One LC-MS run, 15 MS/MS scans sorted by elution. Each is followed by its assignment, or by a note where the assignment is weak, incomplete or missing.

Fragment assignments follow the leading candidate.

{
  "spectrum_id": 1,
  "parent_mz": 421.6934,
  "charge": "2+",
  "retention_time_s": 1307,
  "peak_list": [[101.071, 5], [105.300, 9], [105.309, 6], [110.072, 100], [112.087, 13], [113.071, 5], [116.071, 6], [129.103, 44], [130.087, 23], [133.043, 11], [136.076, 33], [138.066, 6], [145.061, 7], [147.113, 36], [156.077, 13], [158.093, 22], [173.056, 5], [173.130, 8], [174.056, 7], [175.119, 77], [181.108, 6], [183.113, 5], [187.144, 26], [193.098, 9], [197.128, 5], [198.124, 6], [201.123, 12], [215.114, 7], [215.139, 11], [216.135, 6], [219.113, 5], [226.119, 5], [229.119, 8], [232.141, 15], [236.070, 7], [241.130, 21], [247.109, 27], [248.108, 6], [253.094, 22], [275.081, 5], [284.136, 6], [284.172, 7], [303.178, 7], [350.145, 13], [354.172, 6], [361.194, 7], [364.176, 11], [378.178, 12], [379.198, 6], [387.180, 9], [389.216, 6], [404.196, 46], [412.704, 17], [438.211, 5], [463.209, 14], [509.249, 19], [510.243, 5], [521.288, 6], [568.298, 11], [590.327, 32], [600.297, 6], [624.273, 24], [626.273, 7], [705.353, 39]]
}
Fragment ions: nothing assigned
Proposed sequence: no confident match

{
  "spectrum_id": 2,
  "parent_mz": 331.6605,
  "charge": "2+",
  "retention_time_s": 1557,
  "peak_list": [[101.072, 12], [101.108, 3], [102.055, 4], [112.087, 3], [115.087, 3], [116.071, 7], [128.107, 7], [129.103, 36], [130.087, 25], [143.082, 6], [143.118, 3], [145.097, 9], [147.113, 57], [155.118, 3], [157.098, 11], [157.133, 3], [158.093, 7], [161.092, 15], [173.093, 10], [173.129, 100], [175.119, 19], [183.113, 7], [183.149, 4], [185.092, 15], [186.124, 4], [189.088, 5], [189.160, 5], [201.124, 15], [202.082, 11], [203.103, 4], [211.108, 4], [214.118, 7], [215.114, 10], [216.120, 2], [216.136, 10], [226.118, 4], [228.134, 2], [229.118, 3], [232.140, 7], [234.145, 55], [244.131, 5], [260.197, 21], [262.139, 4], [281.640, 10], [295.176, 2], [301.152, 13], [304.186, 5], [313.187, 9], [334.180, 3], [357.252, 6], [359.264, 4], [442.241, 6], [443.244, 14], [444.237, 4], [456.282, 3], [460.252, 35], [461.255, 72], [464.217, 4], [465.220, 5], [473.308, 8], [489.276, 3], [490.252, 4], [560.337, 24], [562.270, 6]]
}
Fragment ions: nothing assigned
Proposed sequence: unknown

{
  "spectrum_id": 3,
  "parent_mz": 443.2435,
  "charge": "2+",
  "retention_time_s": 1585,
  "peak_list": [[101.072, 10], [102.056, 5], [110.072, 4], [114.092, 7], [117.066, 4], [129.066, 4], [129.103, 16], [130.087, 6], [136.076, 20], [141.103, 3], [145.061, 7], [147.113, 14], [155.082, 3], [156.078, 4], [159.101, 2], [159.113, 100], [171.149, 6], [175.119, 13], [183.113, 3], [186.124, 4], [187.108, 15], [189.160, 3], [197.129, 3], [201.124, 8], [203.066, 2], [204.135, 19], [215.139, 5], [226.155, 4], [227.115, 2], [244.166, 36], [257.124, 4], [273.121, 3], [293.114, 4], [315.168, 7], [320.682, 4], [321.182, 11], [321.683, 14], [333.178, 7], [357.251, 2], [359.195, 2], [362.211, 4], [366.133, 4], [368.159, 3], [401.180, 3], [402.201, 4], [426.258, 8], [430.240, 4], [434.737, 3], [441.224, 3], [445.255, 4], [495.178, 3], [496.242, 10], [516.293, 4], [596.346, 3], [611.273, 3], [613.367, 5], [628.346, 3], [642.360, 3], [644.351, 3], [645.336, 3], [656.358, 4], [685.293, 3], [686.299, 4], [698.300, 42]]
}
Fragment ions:
101.072 immonium Q
117.066 a2
145.061 b2
175.119 y1
273.121 b3
362.211 y6-18(2+)
434.737 precursor-17(2+)
596.346 b6
613.367 y5
Proposed sequence: SGQPLIDR (confidence 0.45) / SGLGALPDR (confidence 0.05) / AGPSQLQGK (confidence 0.05)
Another sequence also explains some of the peaks.
Likely interfering peptide: SVSDYEGK (2+), giving y1 147.113, b2 187.108, y2 204.135, y3 333.178, y4 496.242, y5 611.273, y6 698.300

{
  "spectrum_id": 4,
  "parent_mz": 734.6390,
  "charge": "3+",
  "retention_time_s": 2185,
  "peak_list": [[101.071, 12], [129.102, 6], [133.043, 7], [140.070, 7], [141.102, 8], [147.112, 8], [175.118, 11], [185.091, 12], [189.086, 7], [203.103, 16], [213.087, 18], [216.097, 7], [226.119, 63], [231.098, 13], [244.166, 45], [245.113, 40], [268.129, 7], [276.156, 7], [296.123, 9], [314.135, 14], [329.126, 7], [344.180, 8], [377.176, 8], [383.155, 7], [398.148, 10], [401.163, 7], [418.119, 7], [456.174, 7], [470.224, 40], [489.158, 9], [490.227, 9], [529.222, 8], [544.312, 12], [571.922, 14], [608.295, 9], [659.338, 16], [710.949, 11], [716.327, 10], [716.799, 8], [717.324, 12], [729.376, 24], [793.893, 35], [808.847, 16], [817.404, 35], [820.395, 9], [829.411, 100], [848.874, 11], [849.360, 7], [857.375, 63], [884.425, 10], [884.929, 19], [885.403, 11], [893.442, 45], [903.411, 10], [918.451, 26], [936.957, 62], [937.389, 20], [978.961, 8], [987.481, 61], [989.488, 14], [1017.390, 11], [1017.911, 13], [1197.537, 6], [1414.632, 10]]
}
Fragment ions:
101.071 immonium Q
133.043 immonium C(cam)
141.102 a2
175.118 y1
329.126 b3
377.176 y3
489.158 b4
716.799 y13(2+)
808.847 y15(2+)
857.375 y16(2+)
937.389 y17(2+)
1017.390 y18(2+)
Proposed sequence: APC[+57.0215]C[+57.0215]PPSPQQSGDRDGDSDR (confidence 0.90)
Likely interfering peptide: ETTSQAERPSQATSADTAQPK (3+), giving y1 147.112, b2 231.098, y2 244.166, y6 659.338, y8 817.404, b8 903.411, y9 918.451, y10 989.488

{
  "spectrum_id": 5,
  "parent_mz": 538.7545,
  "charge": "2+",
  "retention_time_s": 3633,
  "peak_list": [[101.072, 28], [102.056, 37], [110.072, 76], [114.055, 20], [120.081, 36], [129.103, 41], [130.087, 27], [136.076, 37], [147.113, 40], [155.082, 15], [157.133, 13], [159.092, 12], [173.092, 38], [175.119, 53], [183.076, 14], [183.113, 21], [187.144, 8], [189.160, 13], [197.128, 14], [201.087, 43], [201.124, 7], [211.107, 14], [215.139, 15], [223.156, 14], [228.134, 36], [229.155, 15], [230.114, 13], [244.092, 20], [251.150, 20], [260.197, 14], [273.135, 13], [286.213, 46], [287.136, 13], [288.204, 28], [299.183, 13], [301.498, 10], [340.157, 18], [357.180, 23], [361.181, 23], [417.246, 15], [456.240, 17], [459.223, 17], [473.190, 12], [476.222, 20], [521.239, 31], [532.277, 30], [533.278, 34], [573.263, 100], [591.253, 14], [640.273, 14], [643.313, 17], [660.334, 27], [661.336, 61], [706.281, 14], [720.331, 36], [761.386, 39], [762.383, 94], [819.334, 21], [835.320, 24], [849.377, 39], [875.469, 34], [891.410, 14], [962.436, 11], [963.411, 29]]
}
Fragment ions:
102.056 immonium E
120.081 immonium F
175.119 y1
211.107 b2-17
228.134 b2
287.136 y5(2+)
357.180 b3
361.181 y3
573.263 y5
720.331 y6
849.377 y7
963.411 y8
Proposed sequence: LNEFPDEGR (confidence 0.90)

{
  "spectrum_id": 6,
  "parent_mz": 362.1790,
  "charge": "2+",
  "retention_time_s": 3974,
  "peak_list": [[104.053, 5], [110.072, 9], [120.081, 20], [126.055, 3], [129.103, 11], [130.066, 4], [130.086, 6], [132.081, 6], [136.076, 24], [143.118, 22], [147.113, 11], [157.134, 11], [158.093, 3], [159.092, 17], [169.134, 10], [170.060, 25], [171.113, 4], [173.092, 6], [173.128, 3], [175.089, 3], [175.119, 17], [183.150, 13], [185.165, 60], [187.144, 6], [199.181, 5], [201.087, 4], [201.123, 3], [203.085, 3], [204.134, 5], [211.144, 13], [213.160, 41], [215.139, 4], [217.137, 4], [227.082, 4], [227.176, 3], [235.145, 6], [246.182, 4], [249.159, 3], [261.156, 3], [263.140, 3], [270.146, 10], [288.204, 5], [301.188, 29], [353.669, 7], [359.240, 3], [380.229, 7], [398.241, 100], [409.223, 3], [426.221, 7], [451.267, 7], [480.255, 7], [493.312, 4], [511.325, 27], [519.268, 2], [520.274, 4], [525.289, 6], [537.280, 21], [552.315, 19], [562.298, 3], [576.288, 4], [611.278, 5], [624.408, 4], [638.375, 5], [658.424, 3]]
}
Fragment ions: nothing assigned
Proposed sequence: none found

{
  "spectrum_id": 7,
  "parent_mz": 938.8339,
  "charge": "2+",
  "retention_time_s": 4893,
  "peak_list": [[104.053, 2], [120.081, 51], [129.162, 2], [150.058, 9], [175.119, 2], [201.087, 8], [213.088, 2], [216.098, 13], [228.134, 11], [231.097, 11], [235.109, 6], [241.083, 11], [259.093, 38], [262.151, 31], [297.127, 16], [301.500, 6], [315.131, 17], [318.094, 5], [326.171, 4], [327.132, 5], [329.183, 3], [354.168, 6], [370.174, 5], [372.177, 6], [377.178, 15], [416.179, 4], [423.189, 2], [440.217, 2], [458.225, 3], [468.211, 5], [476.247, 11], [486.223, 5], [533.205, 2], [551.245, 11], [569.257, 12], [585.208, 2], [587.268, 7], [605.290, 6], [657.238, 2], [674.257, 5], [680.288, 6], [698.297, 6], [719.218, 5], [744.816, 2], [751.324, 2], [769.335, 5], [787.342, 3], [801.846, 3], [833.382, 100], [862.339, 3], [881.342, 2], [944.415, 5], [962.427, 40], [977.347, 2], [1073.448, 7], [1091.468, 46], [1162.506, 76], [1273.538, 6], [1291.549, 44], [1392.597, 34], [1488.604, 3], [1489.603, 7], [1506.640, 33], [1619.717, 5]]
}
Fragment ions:
104.053 immonium M
120.081 immonium F
150.058 y1
201.087 b2
297.127 y2
315.131 b3
533.205 b5
862.339 b8
Proposed sequence: AENMSSNQDGNDSDDFM (confidence 0.90)

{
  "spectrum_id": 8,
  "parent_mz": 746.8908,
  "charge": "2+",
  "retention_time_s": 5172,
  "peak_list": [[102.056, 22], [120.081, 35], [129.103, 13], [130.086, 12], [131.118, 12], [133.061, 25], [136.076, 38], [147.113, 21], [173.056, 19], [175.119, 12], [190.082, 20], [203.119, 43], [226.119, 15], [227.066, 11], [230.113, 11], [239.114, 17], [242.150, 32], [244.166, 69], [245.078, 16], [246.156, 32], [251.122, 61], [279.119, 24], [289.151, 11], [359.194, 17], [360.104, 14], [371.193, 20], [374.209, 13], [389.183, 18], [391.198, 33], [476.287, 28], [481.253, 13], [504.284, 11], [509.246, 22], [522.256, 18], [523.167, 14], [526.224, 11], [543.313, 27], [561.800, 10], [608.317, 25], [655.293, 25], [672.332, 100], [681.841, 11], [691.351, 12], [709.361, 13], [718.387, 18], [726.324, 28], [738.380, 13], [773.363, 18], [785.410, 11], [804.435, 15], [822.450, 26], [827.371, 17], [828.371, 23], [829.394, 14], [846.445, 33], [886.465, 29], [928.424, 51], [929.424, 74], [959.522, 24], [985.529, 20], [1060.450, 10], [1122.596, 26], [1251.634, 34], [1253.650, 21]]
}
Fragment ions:
102.056 immonium E
136.076 immonium Y
175.119 y1
242.150 b2
371.193 b3
561.800 y10(2+)
681.841 y12-17(2+)
718.387 y7
738.380 precursor-17(2+)
846.445 y8
959.522 y9
1122.596 y10
1251.634 y11
Proposed sequence: IQEYLQSSGLAQR (confidence 0.50) / IQEYLQNSGLATR (confidence 0.40)
Another sequence also explains some of the peaks.

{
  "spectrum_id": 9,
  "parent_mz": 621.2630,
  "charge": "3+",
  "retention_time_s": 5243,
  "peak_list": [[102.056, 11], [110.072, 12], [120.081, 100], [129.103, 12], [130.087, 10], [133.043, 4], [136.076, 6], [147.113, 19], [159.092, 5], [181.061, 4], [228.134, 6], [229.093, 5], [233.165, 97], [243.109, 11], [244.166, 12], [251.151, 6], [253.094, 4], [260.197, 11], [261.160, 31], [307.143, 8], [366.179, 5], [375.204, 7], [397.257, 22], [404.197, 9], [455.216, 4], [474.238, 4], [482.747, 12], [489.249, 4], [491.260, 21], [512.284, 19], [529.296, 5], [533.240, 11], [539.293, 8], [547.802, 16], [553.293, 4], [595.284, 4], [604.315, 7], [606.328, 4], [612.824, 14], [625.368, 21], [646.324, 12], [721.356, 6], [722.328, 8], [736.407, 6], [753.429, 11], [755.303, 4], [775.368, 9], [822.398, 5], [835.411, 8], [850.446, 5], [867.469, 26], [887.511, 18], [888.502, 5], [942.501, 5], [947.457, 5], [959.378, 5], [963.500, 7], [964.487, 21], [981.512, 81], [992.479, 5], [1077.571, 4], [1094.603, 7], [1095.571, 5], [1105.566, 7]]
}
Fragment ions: nothing assigned
Proposed sequence: no peptide assigned
Some peaks fit a peptide that may have been co-isolated: FLNNQLDHLK (2+), giving y1 147.113, y2 260.197, b2 261.160, b3 375.204, y3 397.257, b4 489.249, y4 512.284, y5 625.368, y6 753.429, y7 867.469, y8 981.512

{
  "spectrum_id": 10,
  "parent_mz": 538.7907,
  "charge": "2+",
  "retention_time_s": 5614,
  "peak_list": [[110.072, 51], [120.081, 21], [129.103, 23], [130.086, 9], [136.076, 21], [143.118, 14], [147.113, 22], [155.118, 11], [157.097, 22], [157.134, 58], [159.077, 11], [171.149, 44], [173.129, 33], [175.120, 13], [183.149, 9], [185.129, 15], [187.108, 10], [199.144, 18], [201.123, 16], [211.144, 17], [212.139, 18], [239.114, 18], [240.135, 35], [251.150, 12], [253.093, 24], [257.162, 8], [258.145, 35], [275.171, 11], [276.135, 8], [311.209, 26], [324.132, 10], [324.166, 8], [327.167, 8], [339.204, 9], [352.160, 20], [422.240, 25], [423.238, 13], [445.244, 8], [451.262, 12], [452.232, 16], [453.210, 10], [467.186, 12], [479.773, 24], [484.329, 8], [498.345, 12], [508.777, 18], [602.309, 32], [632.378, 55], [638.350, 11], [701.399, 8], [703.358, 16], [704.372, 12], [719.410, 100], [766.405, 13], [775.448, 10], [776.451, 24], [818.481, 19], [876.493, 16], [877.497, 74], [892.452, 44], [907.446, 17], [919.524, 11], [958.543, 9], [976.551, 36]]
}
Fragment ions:
129.103 y1-18
130.086 y1-17
147.113 y1
157.134 a2
185.129 b2
704.372 y6
892.452 y8
Proposed sequence: AISTGNWSLK (confidence 0.45)

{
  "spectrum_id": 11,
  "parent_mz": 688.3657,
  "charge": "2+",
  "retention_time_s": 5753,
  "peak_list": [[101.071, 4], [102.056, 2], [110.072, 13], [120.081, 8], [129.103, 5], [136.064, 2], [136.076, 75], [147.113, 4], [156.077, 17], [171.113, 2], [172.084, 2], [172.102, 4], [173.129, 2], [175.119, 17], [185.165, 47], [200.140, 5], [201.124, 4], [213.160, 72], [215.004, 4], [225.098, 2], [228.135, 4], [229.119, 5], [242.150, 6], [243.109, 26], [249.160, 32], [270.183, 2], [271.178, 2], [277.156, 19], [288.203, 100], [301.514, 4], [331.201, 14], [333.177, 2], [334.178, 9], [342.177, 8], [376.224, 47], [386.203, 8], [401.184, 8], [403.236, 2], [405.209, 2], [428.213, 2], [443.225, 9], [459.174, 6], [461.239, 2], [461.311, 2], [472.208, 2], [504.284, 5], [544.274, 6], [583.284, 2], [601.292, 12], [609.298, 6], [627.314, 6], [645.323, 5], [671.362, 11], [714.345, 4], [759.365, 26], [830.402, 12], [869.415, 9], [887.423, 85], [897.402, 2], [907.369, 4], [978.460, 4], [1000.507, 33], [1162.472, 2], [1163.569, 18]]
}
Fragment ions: nothing assigned
Proposed sequence: not identified

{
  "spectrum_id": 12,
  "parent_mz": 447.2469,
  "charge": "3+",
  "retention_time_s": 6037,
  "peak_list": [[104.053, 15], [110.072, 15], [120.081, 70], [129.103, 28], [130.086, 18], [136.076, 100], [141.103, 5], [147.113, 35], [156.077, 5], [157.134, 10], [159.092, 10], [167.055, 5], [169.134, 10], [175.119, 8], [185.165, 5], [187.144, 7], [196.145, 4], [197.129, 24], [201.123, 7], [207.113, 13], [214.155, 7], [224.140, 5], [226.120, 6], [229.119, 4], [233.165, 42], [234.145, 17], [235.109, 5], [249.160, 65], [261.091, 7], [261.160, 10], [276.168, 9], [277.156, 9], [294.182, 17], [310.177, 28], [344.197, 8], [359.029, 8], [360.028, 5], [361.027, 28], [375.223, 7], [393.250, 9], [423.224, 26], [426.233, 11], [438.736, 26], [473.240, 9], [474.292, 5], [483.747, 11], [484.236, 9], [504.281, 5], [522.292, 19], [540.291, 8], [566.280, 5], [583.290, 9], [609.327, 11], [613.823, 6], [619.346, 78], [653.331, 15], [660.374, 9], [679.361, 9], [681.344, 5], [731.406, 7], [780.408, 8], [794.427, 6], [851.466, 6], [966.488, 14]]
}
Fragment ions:
110.072 immonium H
120.081 immonium F
129.103 y1-18
130.086 y1-17
147.113 y1
159.092 immonium W
233.165 a2
261.160 b2
426.233 b7(2+)
483.747 y9(2+)
540.291 b9(2+)
613.823 y11(2+)
851.466 b7
966.488 y9
Proposed sequence: IFIGHWPIDGGK (confidence 0.35) / LFLLDSLNNYK (confidence 0.25)
Another sequence also explains some of the peaks.

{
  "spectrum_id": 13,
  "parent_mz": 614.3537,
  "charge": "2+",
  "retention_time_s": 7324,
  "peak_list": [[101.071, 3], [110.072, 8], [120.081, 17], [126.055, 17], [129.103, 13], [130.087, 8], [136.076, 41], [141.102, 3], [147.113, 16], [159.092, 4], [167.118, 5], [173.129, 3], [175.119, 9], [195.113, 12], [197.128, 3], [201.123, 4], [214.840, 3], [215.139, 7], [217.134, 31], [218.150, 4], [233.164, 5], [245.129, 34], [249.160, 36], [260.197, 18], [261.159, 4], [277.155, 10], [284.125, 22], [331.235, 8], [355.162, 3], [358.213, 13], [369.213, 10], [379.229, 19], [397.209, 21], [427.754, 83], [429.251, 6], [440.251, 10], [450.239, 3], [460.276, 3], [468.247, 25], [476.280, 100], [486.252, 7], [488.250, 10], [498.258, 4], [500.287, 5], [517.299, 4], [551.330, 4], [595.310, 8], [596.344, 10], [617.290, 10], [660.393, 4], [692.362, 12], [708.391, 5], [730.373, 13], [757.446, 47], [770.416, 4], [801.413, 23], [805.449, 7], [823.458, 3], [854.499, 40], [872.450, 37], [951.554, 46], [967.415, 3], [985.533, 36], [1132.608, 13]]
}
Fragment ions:
129.103 y1-18
130.087 y1-17
136.076 immonium Y
147.113 y1
167.118 internal-PP-28
173.129 internal-LS-28
195.113 internal-PP
201.123 internal-LS
249.160 a2
260.197 y2
277.155 b2
369.213 internal-PALS
379.229 y7(2+)
427.754 y8(2+)
498.258 internal-PALSE
595.310 internal-PPALSE
660.393 y6
757.446 y7
854.499 y8
951.554 y9
Proposed sequence: LYPPPALSEIK (confidence 0.98)

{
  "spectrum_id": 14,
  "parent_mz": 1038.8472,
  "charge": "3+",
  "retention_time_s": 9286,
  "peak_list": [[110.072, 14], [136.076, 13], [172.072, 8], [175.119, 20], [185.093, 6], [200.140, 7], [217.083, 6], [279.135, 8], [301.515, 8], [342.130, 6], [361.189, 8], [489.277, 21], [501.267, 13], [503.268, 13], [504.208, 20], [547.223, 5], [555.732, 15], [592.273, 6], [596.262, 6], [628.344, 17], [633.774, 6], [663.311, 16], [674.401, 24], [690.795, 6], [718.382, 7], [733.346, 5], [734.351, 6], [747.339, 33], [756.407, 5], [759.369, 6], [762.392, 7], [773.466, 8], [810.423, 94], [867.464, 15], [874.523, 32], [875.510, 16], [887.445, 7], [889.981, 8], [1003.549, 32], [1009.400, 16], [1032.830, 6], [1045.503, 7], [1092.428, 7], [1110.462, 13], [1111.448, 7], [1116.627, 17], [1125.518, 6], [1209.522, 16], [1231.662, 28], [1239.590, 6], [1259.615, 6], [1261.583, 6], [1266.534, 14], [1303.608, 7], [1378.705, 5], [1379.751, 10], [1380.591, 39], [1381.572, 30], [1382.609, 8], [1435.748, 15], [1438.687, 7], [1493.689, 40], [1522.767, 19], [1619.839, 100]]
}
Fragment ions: nothing assigned
Proposed sequence: no reliable match

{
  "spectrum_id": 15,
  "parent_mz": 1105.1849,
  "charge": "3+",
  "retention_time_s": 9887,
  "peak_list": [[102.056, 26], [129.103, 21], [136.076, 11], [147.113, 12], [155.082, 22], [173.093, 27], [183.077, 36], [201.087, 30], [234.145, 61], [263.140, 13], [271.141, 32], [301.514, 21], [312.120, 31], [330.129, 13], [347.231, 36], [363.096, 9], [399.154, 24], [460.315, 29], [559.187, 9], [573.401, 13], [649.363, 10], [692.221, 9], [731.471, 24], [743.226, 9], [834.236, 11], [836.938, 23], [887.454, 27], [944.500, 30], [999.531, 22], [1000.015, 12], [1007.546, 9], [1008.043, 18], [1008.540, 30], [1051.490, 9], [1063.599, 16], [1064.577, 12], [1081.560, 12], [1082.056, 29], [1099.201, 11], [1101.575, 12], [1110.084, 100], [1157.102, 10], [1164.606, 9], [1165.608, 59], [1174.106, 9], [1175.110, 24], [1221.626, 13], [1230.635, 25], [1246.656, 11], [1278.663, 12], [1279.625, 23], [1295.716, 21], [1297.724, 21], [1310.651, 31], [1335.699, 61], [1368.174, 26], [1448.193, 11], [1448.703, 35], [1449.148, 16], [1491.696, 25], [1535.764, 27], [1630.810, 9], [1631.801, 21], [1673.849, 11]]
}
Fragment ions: nothing assigned
Proposed sequence: no reliable match

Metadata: Sample details: organism: Gallus gallus; fraction: high-pH fraction 7. Digested with trypsin. Acquisition details: instrument Q Exactive, fragmentation HCD.